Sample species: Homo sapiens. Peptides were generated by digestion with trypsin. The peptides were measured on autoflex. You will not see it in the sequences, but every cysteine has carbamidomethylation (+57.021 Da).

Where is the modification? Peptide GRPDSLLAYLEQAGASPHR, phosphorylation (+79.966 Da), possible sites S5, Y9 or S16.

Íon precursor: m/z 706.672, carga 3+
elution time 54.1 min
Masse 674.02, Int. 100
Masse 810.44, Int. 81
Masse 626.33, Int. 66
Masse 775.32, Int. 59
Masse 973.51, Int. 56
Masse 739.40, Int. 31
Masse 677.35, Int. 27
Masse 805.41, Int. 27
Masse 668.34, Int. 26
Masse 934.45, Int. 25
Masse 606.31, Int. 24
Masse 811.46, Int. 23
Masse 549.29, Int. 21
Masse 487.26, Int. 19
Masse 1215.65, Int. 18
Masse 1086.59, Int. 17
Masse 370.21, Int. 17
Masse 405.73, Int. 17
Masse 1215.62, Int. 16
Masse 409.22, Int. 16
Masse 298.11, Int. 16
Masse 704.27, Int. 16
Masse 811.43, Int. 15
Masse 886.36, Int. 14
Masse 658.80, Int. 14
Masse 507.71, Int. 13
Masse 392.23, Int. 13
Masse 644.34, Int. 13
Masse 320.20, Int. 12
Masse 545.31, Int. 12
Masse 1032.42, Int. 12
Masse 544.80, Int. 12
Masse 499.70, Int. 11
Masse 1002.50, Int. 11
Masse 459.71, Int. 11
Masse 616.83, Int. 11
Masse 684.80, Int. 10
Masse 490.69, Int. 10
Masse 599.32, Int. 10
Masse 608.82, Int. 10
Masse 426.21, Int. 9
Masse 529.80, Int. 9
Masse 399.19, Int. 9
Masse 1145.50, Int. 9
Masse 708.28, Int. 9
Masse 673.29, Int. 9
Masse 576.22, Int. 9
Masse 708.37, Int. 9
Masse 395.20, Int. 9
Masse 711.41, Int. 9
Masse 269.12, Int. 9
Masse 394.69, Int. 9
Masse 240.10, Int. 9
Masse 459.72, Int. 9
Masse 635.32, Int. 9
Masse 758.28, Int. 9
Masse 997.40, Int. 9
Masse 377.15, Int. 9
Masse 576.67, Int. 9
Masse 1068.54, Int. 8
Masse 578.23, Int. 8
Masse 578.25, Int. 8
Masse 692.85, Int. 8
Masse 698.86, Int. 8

The location is S16: GRPDSLLAYLEQAGAS(ph)PHR. Evidence: b9++ at 487.26, y7 at 775.32 and b9 at 973.51. Fits S16. Does not fit Y9. Agreement with b6 at 626.33, y7 at 775.32 and b8 at 810.44 is found for S16 but not for S5.

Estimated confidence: secure
Labelled peaks: 370.21 b7++, 405.73 b8++, 409.22 y3, 426.21 b4, 487.26 b9++, 507.71 y9-H2O++, 549.29 y5-H3PO4, 576.22 y4, 599.32 b11-H2O++, 606.31 y6-H3PO4, 626.33 b6, 674.02 precursor-H3PO4+++, 677.35 y7-H3PO4, 698.86 b13-H2O++, 704.27 y6, 711.41 a7, 739.40 b7, 775.32 y7, 805.41 y8-H3PO4, 810.44 b8, 886.36 y8-NH3, 934.45 y9-H3PO4, 973.51 b9, 1032.42 y9, 1086.59 b10, 1145.50 y10, 1215.65 b11